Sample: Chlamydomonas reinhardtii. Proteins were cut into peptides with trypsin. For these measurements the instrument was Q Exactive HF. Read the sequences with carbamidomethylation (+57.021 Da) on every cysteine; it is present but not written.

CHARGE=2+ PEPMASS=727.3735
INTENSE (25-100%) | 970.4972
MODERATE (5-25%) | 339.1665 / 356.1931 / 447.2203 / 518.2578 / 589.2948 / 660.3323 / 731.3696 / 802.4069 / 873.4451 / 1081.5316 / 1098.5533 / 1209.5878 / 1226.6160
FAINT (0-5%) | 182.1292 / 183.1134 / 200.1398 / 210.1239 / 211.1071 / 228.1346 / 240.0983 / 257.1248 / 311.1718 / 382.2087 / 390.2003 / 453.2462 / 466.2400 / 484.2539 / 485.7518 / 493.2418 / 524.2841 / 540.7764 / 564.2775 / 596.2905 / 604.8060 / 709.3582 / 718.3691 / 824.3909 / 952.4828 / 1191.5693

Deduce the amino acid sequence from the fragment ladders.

Precursor neutral mass is 1452.732 Da (m/z 727.3735, charge state 2+).

y ladder as read from the C-terminus, with water plus a proton (19.018) as the base:
y? 390.2003: +371.1825 = a stretch that the mass alone does not identify
y? 447.2203: +57.0200 = G
y? 518.2578: +71.0375 = A
y? 589.2948: +71.0370 = A
y? 660.3323: +71.0375 = A
y? 731.3696: +71.0373 = A
y? 802.4069: +71.0373 = A
y? 873.4451: +71.0382 = A
y? 970.4972: +97.0521 = P
y? 1098.5533: +128.0561 = Q
y? 1226.6160: +128.0627 = Q
From the final y ion to the full peptide (MH+): 227.12 = a gap that may be A + R, or L/I + N, or Q + V (this step gives no order)

b ladder as read from the N-terminus, with a proton (1.007) as the base:
b2 228.1346: +227.1273 = a gap that may be A + R, or L/I + N, or Q + V (this step gives no order)
b3 356.1931: +128.0585 = Q
b4 484.2539: +128.0608 = Q

Partial sequence: (227.1273 Da)QQPAAAAAAG(371.1825 Da).

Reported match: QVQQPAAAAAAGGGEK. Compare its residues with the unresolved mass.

227.1273 = QV (calculated 227.127)
371.1825 = GGEK (calculated 371.180)
Peptide mass: 1452.732 Da (calculated).

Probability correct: 99%
Peak annotations: 200.1398 = a2; 210.1239 = b2-H2O; 211.1071 = b2-NH3; 228.1346 = b2; 257.1248 = internal QQ; 311.1718 = internal PAAA; 339.1665 = b3-NH3; 356.1931 = b3; 382.2087 = internal PAAAA; 390.2003 = y4; 447.2203 = y5; 453.2462 = internal VQQP; 466.2400 = b4-H2O; 484.2539 = b4; 485.7518 = y12++; 518.2578 = y6; 540.7764 = y13-H2O++; 564.2775 = b5-NH3; 589.2948 = y7; 604.8060 = y14-H2O++; 660.3323 = y8; 718.3691 = precursor-H2O++; 731.3696 = y9; 802.4069 = y10; 873.4451 = y11; 952.4828 = y12-H2O; 970.4972 = y12; 1081.5316 = y13-NH3; 1098.5533 = y13; 1209.5878 = y14-NH3; 1226.6160 = y14